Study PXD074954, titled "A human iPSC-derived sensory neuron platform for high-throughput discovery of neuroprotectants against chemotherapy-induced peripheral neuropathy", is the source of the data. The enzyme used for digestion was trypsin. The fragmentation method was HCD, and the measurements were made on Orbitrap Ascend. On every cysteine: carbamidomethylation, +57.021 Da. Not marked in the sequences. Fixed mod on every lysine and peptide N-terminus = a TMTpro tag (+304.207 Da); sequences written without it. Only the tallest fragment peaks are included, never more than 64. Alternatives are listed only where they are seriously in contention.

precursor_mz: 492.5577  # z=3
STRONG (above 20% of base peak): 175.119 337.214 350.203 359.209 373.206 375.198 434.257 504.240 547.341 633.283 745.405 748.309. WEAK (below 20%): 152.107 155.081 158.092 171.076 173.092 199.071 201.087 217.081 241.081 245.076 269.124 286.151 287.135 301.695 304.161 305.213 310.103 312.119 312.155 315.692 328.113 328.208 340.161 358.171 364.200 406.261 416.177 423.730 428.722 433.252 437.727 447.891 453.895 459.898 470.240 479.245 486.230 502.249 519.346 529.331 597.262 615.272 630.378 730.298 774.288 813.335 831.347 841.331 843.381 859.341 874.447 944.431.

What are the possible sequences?
  ELT(+79.97)DEEAER | 99%

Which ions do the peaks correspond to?
158.092 y1-NH3, 173.092 int EA-CO, 175.119 y1, 201.087 int EA, 217.081 int DE-CO, 245.076 int DE, 286.151 y2-H2O, 287.135 y2-NH3, 304.161 y2, 305.213 whole tag, 358.171 y3-NH3, 375.198 y3, 406.261 a1, 416.177 y7-H3PO4++, 434.257 b1, 459.898 precursor-H3PO4+++, 486.230 y4-H2O, 504.240 y4, 519.346 a2, 529.331 b2-H2O, 547.341 b2, 615.272 y5-H2O, 630.378 b3-H3PO4, 633.283 y5, 730.298 y6-H2O, 745.405 b4-H3PO4, 748.309 y6, 831.347 y7-H3PO4, 843.381 b4, 874.447 b5-H3PO4, 944.431 y8-H3PO4

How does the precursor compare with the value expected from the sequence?
The calculated value is m/z 492.5577, and the resulting error is 0.0 ppm.

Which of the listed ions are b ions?
b1, b2 and b4.